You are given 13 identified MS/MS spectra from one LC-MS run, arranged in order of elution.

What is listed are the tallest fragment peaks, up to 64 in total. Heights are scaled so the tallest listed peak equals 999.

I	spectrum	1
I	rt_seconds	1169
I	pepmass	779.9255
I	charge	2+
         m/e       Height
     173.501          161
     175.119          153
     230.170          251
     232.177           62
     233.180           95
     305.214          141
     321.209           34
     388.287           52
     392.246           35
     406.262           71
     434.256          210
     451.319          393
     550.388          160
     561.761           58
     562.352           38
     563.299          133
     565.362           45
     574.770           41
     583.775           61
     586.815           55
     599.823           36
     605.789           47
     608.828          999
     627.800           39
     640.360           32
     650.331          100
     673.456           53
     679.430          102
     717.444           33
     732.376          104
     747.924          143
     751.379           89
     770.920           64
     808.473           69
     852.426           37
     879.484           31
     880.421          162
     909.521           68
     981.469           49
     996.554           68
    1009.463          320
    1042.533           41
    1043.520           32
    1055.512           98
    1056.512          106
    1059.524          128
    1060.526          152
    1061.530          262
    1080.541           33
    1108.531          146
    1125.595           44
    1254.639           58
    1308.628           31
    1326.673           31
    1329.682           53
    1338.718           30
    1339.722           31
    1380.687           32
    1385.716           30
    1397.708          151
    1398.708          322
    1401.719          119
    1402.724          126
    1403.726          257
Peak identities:
y1 +K[+304.2071]	451.319
y2 +V	550.388
y3 +E	679.430
y4 +E	808.473
y5 +T	909.521
y6 +S	996.554
y7 +E	1125.595
b1 +[+304.2071]-E	434.256
b2 +E	563.299
b3 +S	650.331
b4 +T	751.379
b5 +E	880.421
b6 +E	1009.463
b7 +V	1108.531
a1	406.262
a5	852.426
a6	981.469
a7	1080.541
precursor-H2O++	770.920
cleaved tag	305.214
Sequences that fit:
#1 [+304.2071]-EESTEEVK[+304.2071] | 99%

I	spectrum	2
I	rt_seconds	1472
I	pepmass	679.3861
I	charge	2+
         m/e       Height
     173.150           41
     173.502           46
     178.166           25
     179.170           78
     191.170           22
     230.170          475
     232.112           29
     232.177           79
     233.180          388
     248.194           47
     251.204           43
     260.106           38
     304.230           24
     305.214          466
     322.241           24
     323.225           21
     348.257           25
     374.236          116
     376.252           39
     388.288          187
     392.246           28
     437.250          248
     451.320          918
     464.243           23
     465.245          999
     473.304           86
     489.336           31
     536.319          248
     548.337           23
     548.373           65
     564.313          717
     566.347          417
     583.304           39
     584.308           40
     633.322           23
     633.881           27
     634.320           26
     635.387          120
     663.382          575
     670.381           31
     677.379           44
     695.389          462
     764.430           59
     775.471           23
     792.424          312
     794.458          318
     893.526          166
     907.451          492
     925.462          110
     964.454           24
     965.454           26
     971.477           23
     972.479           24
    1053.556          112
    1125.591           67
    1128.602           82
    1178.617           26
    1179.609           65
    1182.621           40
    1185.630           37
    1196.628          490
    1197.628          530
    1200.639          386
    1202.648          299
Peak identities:
y1 +K[+304.2071]	451.320
y2 +D	566.347
y3 +E	695.389
y4 +V	794.458
b3 +[+304.2071]-MAG	564.313
b4 +V	663.382
b5 +E	792.424
b6 +D	907.451
y2-H2O	548.337
y3-H2O	677.379
a3	536.319
a4	635.387
a5	764.430
precursor-H2O++	670.381
cleaved tag	305.214
Sequences that fit:
#1 [+304.2071]-MAGVEDK[+304.2071] | 85%

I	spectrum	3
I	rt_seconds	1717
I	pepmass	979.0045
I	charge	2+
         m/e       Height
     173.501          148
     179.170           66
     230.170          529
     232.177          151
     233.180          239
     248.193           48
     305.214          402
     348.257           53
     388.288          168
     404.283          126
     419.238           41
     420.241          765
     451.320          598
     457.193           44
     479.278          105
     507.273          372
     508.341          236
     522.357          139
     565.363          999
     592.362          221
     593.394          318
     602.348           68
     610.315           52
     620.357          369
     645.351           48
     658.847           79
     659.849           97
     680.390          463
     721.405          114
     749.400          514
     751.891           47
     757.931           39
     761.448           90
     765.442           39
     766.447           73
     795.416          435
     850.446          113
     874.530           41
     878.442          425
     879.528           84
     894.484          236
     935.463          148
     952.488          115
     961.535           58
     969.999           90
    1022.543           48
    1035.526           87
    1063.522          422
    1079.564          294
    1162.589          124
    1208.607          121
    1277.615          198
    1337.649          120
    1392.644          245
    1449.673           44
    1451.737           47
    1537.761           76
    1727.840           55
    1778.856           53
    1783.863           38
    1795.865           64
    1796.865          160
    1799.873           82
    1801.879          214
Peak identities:
y1 +K[+304.2071]	451.320
y2 +G	508.341
y3 +G	565.363
y4 +D	680.390
y5 +D	795.416
y6 +V	894.484
y7 +Q	1022.543
y8 +G	1079.564
y9 +E	1208.607
y10 +E	1337.649
y12 +SL	1537.761
b1 +[+304.2071]-D	420.241
b2 +S	507.273
b3 +L	620.357
b4 +E	749.400
b5 +E	878.442
b6 +G	935.463
b7 +Q	1063.522
b8 +V	1162.589
b9 +D	1277.615
b10 +D	1392.644
b11 +G	1449.673
b3-H2O	602.348
a2	479.278
a3	592.362
a4	721.405
a5	850.446
a7	1035.526
precursor-H2O++	969.999
cleaved tag	305.214
Sequences that fit:
#1 [+304.2071]-DSLEEGQVDDGGK[+304.2071] | 99%

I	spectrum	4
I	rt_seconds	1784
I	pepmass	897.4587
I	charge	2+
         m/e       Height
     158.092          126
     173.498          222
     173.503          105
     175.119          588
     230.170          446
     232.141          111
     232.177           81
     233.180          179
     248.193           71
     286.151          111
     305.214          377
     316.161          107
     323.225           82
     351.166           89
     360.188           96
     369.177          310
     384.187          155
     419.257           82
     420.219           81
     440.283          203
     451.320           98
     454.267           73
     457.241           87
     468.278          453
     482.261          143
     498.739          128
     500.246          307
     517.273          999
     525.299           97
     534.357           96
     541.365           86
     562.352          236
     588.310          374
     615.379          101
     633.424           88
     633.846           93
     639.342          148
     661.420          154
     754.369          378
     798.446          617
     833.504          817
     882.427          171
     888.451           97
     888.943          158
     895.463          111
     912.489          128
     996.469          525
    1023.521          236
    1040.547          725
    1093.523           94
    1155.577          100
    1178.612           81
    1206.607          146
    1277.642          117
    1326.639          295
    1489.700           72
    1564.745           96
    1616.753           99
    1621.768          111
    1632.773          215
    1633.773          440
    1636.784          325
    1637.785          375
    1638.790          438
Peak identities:
y1 +R	175.119
y2 +G	232.141
y4 +ST	420.219
y5 +P	517.273
y6 +A	588.310
y8 +PL	798.446
y9 +N	912.489
y10 +Q	1040.547
y11 +D	1155.577
y13 +GN	1326.639
b1 +[+304.2071]-Y	468.278
b2 +G	525.299
b3 +N	639.342
b4 +D	754.369
b5 +Q	882.427
b6 +N	996.469
b7 +P	1093.523
b8 +L	1206.607
b9 +A	1277.642
y1-NH3	158.092
y3-NH3	316.161
y5-NH3	500.246
y9-NH3	895.463
y10-NH3	1023.521
a1	440.283
a8	1178.612
precursor-H2O++	888.451
precursor-NH3++	888.943
cleaved tag	305.214
Sequences that fit:
#1 [+304.2071]-YGNDQNPLAPSTGR | 99%

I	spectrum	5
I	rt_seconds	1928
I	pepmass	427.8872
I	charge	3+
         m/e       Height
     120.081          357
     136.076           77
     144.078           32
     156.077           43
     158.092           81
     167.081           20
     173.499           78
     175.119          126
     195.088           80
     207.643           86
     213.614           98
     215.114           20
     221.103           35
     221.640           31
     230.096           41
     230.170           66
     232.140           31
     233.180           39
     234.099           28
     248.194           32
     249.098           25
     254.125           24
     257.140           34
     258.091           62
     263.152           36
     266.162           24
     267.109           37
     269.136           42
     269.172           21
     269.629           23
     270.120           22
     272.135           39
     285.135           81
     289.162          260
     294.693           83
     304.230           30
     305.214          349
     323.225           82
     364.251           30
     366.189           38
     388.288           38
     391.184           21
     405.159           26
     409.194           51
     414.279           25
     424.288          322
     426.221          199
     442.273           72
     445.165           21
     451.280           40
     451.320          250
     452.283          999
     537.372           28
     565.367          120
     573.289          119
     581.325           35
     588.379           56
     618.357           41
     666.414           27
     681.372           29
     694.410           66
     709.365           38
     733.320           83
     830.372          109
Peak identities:
y1 +R	175.119
y2 +G	232.140
y3 +G	289.162
y4 +H	426.221
y4++	213.614
y5 +F	573.289
y6 +C[+57.0215]	733.320
y7 +P	830.372
b1 +[+304.2071]-F	452.283
b3 +PC[+57.0215]	709.365
y1-NH3	158.092
y2-NH3	215.114
y3-NH3	272.135
y4-NH3	409.194
a1	424.288
a3	681.372
internal-HG	195.088
internal-PC[+57.0215]-CO	230.096
internal-FH-CO	257.140
internal-PC[+57.0215]	258.091
internal-FH	285.135
internal-PC[+57.0215]F	405.159
internal-C[+57.0215]FH	445.165
Imm-F	120.081
cleaved tag	305.214
Sequences that fit:
#1 [+304.2071]-FPC[+57.0215]FHGGR | 99%

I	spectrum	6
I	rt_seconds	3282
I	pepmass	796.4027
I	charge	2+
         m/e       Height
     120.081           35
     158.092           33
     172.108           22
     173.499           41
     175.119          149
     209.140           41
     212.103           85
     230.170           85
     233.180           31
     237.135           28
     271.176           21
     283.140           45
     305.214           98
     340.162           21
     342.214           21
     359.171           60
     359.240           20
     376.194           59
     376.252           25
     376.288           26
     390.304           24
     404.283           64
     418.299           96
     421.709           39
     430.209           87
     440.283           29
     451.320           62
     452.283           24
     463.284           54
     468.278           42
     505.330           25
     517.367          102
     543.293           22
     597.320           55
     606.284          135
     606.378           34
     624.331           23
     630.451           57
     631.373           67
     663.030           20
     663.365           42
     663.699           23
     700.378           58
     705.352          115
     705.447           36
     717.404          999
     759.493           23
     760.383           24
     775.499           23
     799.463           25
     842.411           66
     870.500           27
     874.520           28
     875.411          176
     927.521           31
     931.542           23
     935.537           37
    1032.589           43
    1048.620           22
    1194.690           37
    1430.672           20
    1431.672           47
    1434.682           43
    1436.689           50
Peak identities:
y1 +R	175.119
y3 +AI	359.240
y6 +PNF	717.404
b1 +[+304.2071]-Y	468.278
b2 +E	597.320
b3 +Y	760.383
b4 +D	875.411
y1-NH3	158.092
y2-NH3	271.176
y3-NH3	342.214
y6-NH3	700.378
a1	440.283
internal-PN	212.103
internal-PNF	359.171
internal-PNFA	430.209
internal-PNFAI	543.293
Imm-F	120.081
cleaved tag	305.214
Sequences that fit:
#1 [+304.2071]-YEYDPNFAIR | 90%

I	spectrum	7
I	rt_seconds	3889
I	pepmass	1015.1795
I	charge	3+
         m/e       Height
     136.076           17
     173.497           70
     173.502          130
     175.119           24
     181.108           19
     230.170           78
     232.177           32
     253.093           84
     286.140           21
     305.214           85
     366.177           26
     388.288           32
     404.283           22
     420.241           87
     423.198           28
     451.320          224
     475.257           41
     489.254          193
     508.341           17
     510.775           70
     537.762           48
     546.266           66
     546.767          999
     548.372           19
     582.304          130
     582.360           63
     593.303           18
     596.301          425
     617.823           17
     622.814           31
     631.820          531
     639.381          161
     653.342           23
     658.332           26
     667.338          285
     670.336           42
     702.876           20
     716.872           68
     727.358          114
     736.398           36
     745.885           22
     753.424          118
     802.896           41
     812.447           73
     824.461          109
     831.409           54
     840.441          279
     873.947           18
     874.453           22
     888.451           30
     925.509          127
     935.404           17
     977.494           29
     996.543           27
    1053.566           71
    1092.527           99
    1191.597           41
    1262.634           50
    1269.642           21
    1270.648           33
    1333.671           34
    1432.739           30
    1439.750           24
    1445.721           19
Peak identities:
y1 +K[+304.2071]	451.320
y2 +M	582.360
y3 +G	639.381
y4 +N	753.424
y5 +A	824.461
y6 +T	925.509
y7 +A	996.543
y8 +G	1053.566
y10 +SE	1269.642
y12 +GL	1439.750
b1 +[+304.2071]-D	420.241
b3 +YS	670.336
b4 +G	727.358
b5 +L	840.441
b6 +H	977.494
b6++	489.254
b7 +D	1092.527
b7++	546.767
b8 +V	1191.597
b8++	596.301
b9 +A	1262.634
b9++	631.820
b10 +A	1333.671
b10++	667.338
b11 +V	1432.739
b11++	716.872
b13++ +GD	802.896
b14++ +G	831.409
y4-NH3	736.398
b7-H2O++	537.762
b9-H2O++	622.814
b10-H2O++	658.332
a5	812.447
internal-HD	253.093
internal-DVA	286.140
internal-LHD	366.177
internal-GLHD	423.198
Imm-Y	136.076
cleaved tag	305.214
Sequences that fit:
#1 [+304.2071]-DYSGLHDVAAVGDGLSEGATANGMK[+304.2071] | 99%

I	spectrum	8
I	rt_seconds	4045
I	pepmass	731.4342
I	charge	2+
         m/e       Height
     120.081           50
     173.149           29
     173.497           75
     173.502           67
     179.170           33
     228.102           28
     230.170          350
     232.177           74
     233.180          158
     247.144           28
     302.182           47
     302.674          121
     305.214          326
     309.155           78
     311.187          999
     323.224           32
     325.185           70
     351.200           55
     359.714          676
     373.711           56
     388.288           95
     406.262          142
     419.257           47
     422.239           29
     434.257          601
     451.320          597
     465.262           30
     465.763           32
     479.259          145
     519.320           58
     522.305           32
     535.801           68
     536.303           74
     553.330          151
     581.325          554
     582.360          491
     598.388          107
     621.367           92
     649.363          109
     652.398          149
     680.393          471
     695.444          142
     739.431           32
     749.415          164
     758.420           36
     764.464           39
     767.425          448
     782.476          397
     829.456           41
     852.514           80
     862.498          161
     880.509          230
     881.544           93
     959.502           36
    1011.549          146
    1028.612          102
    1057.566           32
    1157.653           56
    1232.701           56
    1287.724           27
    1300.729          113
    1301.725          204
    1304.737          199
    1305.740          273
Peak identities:
y1 +K[+304.2071]	451.320
y2 +M	582.360
y3 +I	695.444
y4 +S	782.476
y5 +V	881.544
y6 +F	1028.612
b1 +[+304.2071]-E	434.257
b2 +F	581.325
b3 +V	680.393
b4 +S	767.425
b5 +I	880.509
b6 +M	1011.549
y4-H2O	764.464
b4-H2O	749.415
b5-H2O	862.498
a1	406.262
a2	553.330
a3	652.398
a4	739.431
a5	852.514
internal-FV	247.144
Imm-F	120.081
cleaved tag	305.214
Sequences that fit:
#1 [+304.2071]-EFVSIMK[+304.2071] | 99%

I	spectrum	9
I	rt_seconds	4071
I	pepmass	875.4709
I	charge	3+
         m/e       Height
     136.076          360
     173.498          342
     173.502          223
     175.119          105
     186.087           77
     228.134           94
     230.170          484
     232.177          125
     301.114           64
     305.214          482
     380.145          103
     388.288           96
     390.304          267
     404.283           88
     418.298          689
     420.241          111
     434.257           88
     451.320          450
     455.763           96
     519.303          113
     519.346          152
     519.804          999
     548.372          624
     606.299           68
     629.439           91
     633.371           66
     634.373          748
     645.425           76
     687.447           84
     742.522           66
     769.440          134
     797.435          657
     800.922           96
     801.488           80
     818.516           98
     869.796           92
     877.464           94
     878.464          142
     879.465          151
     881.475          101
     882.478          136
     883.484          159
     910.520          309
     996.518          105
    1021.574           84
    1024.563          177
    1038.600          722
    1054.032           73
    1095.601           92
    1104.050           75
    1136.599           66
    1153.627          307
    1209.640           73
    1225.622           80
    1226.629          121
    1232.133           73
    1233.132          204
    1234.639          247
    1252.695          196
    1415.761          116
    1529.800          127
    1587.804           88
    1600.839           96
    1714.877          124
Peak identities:
y1 +K[+304.2071]	451.320
y2 +P	548.372
y4 +NR	818.516
y6 +GY	1038.600
y6++	519.804
y7 +D	1153.627
y8 +V	1252.695
y9 +Y	1415.761
y10 +N	1529.800
y11 +A	1600.839
y11++	800.922
y12 +N	1714.877
y16++	1104.050
b1 +[+304.2071]-L	418.298
b2 +T	519.346
b3 +D	634.373
b4 +Y	797.435
b5 +I	910.520
b6 +N	1024.563
b7 +A	1095.601
b8 +N	1209.640
y3-NH3	687.447
y4-NH3	801.488
y6-NH3	1021.574
y7-NH3	1136.599
a1	390.304
a4	769.440
precursor-NH3+++	869.796
internal-NA	186.087
internal-IN	228.134
internal-TDY	380.145
Imm-Y	136.076
cleaved tag	305.214
Sequences that fit:
#1 [+304.2071]-LTDYINANYVDGYNRPK[+304.2071] | 99%

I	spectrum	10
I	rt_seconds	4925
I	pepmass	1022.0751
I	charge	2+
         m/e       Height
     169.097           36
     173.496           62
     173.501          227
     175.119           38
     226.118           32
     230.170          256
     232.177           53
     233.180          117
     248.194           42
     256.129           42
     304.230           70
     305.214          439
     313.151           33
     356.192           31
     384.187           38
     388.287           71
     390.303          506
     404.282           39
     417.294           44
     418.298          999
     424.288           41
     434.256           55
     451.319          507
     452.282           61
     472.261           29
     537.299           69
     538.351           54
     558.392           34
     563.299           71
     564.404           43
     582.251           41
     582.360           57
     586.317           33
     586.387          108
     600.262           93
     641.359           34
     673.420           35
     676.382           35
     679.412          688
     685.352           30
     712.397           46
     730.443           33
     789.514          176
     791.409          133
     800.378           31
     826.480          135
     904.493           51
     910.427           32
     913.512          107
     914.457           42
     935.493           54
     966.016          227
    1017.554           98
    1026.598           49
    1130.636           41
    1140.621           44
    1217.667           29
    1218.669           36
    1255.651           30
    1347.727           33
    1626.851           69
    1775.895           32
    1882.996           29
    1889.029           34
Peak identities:
y1 +K[+304.2071]	451.319
y2 +M	582.360
y3 +P	679.412
y4 +F	826.480
y5 +S	913.512
y6 +I	1026.598
b1 +[+304.2071]-L	418.298
b3 +PA	586.387
b4 +S	673.420
b5 +G	730.443
b8 +ATD	1017.554
b9 +I	1130.636
b10 +S	1217.667
a1	390.303
a3	558.392
internal-PA	169.097
internal-PAS	256.129
internal-PASG	313.151
internal-PASGA	384.187
cleaved tag	305.214
b10 iso1	1218.669
Sequences that fit:
#1 [+304.2071]-LPASGATDISFPMK[+304.2071] | 99%

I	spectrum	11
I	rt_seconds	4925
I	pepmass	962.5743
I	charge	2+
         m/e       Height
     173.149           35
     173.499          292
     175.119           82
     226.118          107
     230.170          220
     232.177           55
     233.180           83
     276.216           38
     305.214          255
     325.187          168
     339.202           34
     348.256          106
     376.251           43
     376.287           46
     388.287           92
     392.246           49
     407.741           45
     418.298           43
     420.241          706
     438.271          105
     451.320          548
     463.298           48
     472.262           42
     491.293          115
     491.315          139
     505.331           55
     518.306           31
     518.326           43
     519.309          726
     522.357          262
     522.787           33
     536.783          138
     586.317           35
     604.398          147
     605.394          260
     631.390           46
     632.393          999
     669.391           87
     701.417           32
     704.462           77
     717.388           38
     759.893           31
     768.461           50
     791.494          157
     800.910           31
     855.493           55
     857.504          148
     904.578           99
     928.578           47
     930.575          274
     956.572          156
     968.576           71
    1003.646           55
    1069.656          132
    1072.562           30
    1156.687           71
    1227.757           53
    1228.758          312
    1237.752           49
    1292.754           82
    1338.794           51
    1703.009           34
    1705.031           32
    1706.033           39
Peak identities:
y1 +K[+304.2071]	451.320
y2 +A	522.357
y3 +M[+15.9949]	669.391
y4 +V	768.461
y5 +S	855.493
y6 +L	968.576
y9 +PQV	1292.754
b1 +[+304.2071]-D	420.241
b2 +V	519.309
b3 +L	632.393
b5 +PQ	857.504
b6 +V	956.572
b7 +L	1069.656
b8 +S	1156.687
y2-NH3	505.331
y3-CH4SO	605.394
y4-CH4SO	704.462
y5-CH4SO	791.494
y6-CH4SO	904.578
y7-CH4SO	1003.646
y9-CH4SO	1228.758
b9-H2O	1237.752
b10-CH4SO	1338.794
a1	392.246
a2	491.315
a3	604.398
a6	928.578
precursor-CH4SO++	930.575
internal-PQ	226.118
internal-PQV	325.187
internal-LPQ	339.202
internal-VLPQ	438.271
cleaved tag	305.214
Sequences that fit:
#1 [+304.2071]-DVLPQVLSVM[+15.9949]AK[+304.2071] | 99%

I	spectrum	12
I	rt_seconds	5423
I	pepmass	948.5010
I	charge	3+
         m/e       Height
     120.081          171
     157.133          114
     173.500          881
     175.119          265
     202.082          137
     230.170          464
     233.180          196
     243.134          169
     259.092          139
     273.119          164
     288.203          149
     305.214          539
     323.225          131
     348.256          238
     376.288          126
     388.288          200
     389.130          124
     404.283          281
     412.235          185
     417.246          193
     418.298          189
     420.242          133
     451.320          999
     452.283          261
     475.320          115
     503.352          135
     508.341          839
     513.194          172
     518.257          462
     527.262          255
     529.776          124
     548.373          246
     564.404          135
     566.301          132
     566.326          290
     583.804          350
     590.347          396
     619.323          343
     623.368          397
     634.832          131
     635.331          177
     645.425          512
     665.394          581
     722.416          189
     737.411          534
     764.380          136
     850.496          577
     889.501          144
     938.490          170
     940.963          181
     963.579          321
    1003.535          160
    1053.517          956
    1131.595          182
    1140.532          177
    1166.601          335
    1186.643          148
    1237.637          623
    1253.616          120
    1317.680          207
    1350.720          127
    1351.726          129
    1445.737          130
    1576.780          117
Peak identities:
y1 +K[+304.2071]	451.320
y2 +G	508.341
y3 +D	623.368
y4 +N	737.411
y5 +I	850.496
y6 +I	963.579
b1 +[+304.2071]-F	452.283
b2 +N	566.326
b3 +V	665.394
b4 +G	722.416
b6 +TD	938.490
b7 +D	1053.517
b8 +I	1166.601
b9 +A	1237.637
b10 +I	1350.720
internal-SN	202.082
internal-IE	243.134
internal-EE	259.092
internal-SNA	273.119
internal-GTDD	389.130
Imm-F	120.081
cleaved tag	305.214
b10 iso1	1351.726
Sequences that fit:
#1 [+304.2071]-FNVGTDDIAIEESNAIINDGK[+304.2071] | 99%
Likely also present: [+304.2071]-VVQEENQHMQMTIQALQDELR [z=3] - y1 175.119, y2 288.203, y3 417.246, b2 503.352, b5 889.501, b6 1003.535, b7 1131.595, y10 1186.643, y11 1317.680, y12 1445.737, y13 1576.780

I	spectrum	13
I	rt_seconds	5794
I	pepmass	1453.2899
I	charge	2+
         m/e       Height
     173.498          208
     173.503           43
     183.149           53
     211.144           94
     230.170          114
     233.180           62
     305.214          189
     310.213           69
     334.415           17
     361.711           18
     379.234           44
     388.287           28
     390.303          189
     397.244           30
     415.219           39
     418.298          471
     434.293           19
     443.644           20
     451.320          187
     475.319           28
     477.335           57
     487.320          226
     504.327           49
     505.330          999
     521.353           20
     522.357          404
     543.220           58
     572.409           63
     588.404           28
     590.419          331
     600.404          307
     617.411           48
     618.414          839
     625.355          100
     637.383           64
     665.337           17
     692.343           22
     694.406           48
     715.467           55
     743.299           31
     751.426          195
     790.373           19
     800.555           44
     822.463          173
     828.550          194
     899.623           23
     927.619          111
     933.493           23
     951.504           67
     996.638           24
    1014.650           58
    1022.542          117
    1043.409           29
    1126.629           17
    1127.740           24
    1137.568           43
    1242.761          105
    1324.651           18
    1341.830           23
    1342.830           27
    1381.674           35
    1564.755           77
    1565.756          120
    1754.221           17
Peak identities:
y1 +K[+304.2071]	451.320
y2 +A	522.357
y3 +D	637.383
y4 +G	694.406
y5 +G	751.426
y6 +A	822.463
y7 +E	951.504
y8 +A	1022.542
y9 +D	1137.568
y13	1564.755
b1 +[+304.2071]-L	418.298
b2 +S	505.330
b3 +I	618.414
b4 +P	715.467
b5 +L	828.550
b6 +V	927.619
b7 +S	1014.650
b8 +L	1127.740
b9 +D	1242.761
b10 +V	1341.830
y1-NH3	434.293
y7-H2O	933.493
b2-H2O	487.320
b3-H2O	600.404
b7-H2O	996.638
a1	390.303
a2	477.335
a3	590.419
a5	800.555
a6	899.623
internal-IP-CO	183.149
internal-IP	211.144
internal-PLV	310.213
internal-PLVS	397.244
internal-VSLD	415.219
internal-PSGWD	543.220
internal-PLVSLD	625.355
cleaved tag	305.214
b10 iso1	1342.830
y13 iso1	1565.756
Sequences that fit:
#1 [+304.2071]-LSIPLVSLDVPSGWDAEAGGDAK[+304.2071] | 99%

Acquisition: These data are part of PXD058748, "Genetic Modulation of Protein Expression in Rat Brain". Sample species: Rattus norvegicus. Experimental condition: material: whole brain. The proteins underwent trypsin digestion. Spectra were acquired by HCD fragmentation; the instrument was Orbitrap Fusion.